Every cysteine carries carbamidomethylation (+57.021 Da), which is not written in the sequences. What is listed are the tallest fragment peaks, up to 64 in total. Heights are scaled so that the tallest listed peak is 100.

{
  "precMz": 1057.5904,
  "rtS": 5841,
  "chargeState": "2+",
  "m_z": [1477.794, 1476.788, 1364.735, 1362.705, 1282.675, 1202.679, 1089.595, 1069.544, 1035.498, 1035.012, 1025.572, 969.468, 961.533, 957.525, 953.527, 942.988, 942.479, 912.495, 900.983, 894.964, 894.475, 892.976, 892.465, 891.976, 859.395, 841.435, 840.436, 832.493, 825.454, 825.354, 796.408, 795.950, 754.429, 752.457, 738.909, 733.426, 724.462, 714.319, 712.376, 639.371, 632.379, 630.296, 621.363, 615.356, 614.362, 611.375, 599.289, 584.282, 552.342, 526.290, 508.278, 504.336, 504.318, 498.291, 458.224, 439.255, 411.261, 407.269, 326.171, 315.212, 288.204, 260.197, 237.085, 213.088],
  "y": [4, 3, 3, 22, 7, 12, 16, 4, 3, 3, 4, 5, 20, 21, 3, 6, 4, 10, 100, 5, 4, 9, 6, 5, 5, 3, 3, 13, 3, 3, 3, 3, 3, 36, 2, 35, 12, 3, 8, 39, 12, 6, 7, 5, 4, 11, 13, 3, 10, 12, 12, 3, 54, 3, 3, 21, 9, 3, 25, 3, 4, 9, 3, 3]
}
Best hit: SLLPDLICLQEVTQPFLK
Chance of being right: 0.99
Mods: only the fixed ones
Chemical formula: C97H160N22O28S
Monoisotopic mass: 2113.1493 Da
Explained intensity: 82%
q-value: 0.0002
Observed mass: 2113.166 Da
Termini: one end was not made by the enzyme
Residues the ladder does not order: S1-L2, L17-K18
Fragment matches: PD internal 213.09 | y2 260.20 | LPD internal 326.17 | y3 407.27 | b4 411.26 | LLPD internal 439.26 | QEVT internal 458.22 | a5 498.29 | y4 504.32 | b5-H2O 508.28 | b5 526.29 | PDLIC internal 599.29 | a6 611.38 | y5-NH3 615.36 | b6-H2O 621.36 | y5 632.38 | b6 639.37 | a7 724.46 | y6 733.43 | b7 752.46 | y7 832.49 | y15-H2O^2 891.98 | y15-NH3^2 892.47 | b8-H2O 894.48 | y15^2 900.98 | b8 912.50 | y16^2 957.53 | y8 961.53 | b9 1025.57 | y9 1089.60 | y10 1202.68 | b11 1282.68 | y11 1362.71

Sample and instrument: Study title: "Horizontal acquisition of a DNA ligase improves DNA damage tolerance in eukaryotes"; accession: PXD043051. Species of origin: Adineta vaga. Sample conditions: material: whole animal soluble protein extract. The protease used was trypsin. The instrument was timsTOF Pro.